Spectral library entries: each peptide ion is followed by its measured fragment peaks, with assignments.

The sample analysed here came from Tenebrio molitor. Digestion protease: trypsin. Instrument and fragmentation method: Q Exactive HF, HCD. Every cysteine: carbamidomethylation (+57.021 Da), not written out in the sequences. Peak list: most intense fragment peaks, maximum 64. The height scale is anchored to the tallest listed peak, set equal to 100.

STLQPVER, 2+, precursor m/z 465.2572
1. (136.08, 100)
2. (500.28, 99) = y4
3. (110.07, 76)
4. (129.10, 62)
5. (175.12, 58) = y1
6. (579.27, 56)
7. (120.08, 47)
8. (794.40, 33)
9. (191.08, 26)
10. (628.34, 24) = y5
11. (647.34, 23)
12. (741.43, 20) = y6
13. (201.06, 20)
14. (147.11, 20)
15. (242.15, 19)
16. (620.30, 19)
17. (501.29, 18)
18. (284.16, 16) = b3-H2O
19. (200.14, 16)
20. (700.38, 16)
21. (130.09, 15)
22. (283.14, 15)
23. (765.36, 15)
24. (116.07, 14)
25. (197.13, 14)
26. (131.12, 14)
27. (177.10, 14)
28. (322.15, 13)
29. (611.32, 13) = y5-NH3
30. (701.39, 13)
31. (189.09, 13) = b2
32. (257.14, 12)
33. (276.17, 11)
34. (171.08, 11) = b2-H2O
35. (688.36, 11)
36. (132.08, 11)
37. (225.12, 11)
38. (143.08, 11)
39. (161.09, 11) = a2
40. (215.14, 10)
41. (201.12, 10)
42. (767.37, 10)
43. (361.03, 10)
44. (158.09, 10) = y1-NH3
45. (483.26, 9) = y4-NH3
46. (191.12, 9)
47. (629.34, 9)
48. (540.24, 9)
49. (285.13, 9)
50. (159.09, 8)
51. (288.20, 8)
52. (459.25, 8)
53. (363.20, 8)
54. (709.31, 8)
55. (704.36, 7)
56. (703.39, 7)
57. (210.03, 7)
58. (143.12, 7)
59. (159.08, 7)
60. (518.29, 7)
61. (610.33, 7) = y5-H2O
62. (687.43, 7)
63. (305.67, 7) = y5-H2O++
64. (389.25, 6)
How sure: firm

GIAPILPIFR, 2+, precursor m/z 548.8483
1. (120.08, 100) = imm. F
2. (532.32, 91) = y4
3. (474.71, 76)
4. (855.55, 76) = y7
5. (171.11, 68) = b2
6. (143.12, 66) = a2
7. (645.41, 61) = y5
8. (199.18, 55)
9. (211.14, 54)
10. (183.15, 54)
11. (129.10, 38)
12. (136.08, 36)
13. (758.49, 31) = y6
14. (175.12, 30) = y1
15. (439.19, 29)
16. (147.11, 28)
17. (159.09, 20)
18. (742.41, 20)
19. (110.07, 20)
20. (242.15, 19) = b3
21. (451.71, 18)
22. (130.07, 17)
23. (428.27, 16)
24. (870.47, 15)
25. (227.17, 15)
26. (197.13, 15)
27. (324.23, 15) = int PIL
28. (302.56, 14)
29. (391.23, 14)
30. (169.10, 13)
31. (853.45, 13)
32. (170.06, 13)
33. (177.10, 13)
34. (130.09, 13)
35. (595.35, 13)
36. (235.11, 13)
37. (248.16, 12)
38. (141.10, 12)
39. (926.58, 12) = y8
40. (416.18, 12)
41. (581.27, 12)
42. (426.74, 11)
43. (133.09, 11)
44. (215.14, 11)
45. (515.30, 11) = y4-NH3
46. (282.18, 10) = int IAP
47. (446.33, 10)
48. (425.18, 9)
49. (245.13, 9)
50. (452.70, 9)
51. (708.09, 9)
52. (448.28, 9)
53. (201.12, 8)
54. (204.13, 8)
55. (361.24, 7)
56. (169.13, 7)
57. (465.70, 7)
58. (498.71, 7)
59. (428.78, 7)
60. (205.10, 7)
61. (261.16, 7)
62. (231.11, 6)
63. (217.13, 6)
64. (228.13, 6)
How sure: firm

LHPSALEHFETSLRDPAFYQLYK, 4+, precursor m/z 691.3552
1. (251.15, 100) = b2
2. (166.06, 47)
3. (136.08, 44) = imm. Y
4. (234.12, 43)
5. (110.07, 38) = imm. H
6. (944.56, 30)
7. (838.09, 29) = y21+++
8. (223.16, 28) = a2
9. (310.18, 21) = y2
10. (276.13, 21)
11. (147.11, 16) = y1
12. (1045.51, 15)
13. (178.13, 15)
14. (256.13, 14) = int PSA
15. (120.08, 13) = imm. F
16. (939.97, 13) = y15++ isotope
17. (205.10, 12)
18. (129.10, 12) = y1-H2O
19. (899.94, 12)
20. (1008.01, 12) = y16++
21. (1029.54, 11) = y8
22. (130.09, 11) = y1-NH3
23. (238.12, 11) = int PSA-H2O
24. (635.31, 10) = int PSALEH
25. (939.48, 10) = y15++
26. (472.78, 10)
27. (865.94, 9) = y14++
28. (826.41, 9)
29. (1208.60, 8) = y20++ isotope
30. (216.10, 8)
31. (1072.53, 8) = y17++
32. (742.36, 8)
33. (981.48, 7)
34. (423.26, 7) = y3
35. (411.20, 7)
36. (230.15, 7)
37. (805.73, 7) = y20+++
38. (1102.04, 6)
39. (143.12, 6)
40. (341.22, 6)
41. (185.09, 6) = int PS
42. (498.26, 5) = int PSALE
43. (685.36, 5)
44. (801.41, 5) = y13++
45. (832.42, 5)
46. (672.33, 5) = y16+++
47. (663.33, 5)
48. (369.21, 5) = int PSAL
49. (1208.10, 4) = y20++
50. (776.72, 4) = y19+++
51. (1052.54, 4)
52. (157.10, 4) = int PS-CO
53. (292.13, 4) = int YQ
54. (1165.59, 4)
55. (663.58, 4)
56. (1031.52, 4)
57. (1164.58, 4) = y19++
58. (167.08, 4) = int PS-H2O
59. (984.54, 4)
60. (292.17, 3) = y2-H2O
61. (302.59, 3)
62. (1129.06, 3) = y18++
63. (798.44, 3)
64. (719.45, 3)
How sure: firm